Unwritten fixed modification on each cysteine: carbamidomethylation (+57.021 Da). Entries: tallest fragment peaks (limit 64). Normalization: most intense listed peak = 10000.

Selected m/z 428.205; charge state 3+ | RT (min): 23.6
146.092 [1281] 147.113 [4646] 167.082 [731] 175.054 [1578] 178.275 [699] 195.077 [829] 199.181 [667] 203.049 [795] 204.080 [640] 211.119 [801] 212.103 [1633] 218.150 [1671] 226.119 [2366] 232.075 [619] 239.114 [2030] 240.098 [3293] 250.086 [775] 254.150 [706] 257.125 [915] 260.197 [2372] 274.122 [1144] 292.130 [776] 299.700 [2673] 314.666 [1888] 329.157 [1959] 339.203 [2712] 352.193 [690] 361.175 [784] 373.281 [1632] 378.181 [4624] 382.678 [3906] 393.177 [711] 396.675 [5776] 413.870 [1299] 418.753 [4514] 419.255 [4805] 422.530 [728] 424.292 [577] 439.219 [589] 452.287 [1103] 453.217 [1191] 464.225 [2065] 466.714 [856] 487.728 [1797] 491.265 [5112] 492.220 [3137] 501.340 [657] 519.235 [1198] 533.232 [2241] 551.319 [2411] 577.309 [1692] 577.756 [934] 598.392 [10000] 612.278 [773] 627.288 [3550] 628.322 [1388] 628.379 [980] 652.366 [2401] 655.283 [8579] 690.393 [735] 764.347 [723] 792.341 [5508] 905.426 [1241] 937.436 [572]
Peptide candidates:
1) (carb)-ERYYHICAK (0.45)
2) other (0.55)
Precursor neutral mass: 1281.593 Da
Explained peaks:
147.113 → y_1+
218.150 → y_2+
314.666 → y_5++
329.157 → b_2+
378.181 → y_3+
396.675 → b_5++
422.530 → precursor-NH3+++
453.217 → b_6++
464.225 → a_3+
491.265 → y_4+
492.220 → b_3+
533.232 → b_7++
627.288 → a_4+
628.322 → y_5+
655.283 → b_4+
764.347 → a_5+
792.341 → b_5+
905.426 → b_6+

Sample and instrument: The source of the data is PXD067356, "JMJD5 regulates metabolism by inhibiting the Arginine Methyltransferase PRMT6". Species listed for the study: Homo sapiens and Mus musculus. Conditions of this sample: genotype: JMJD5 catalytically dead mutant. Proteins were digested with trypsin. Fragmentation was carried out by HCD, with Orbitrap Fusion Lumos as the instrument.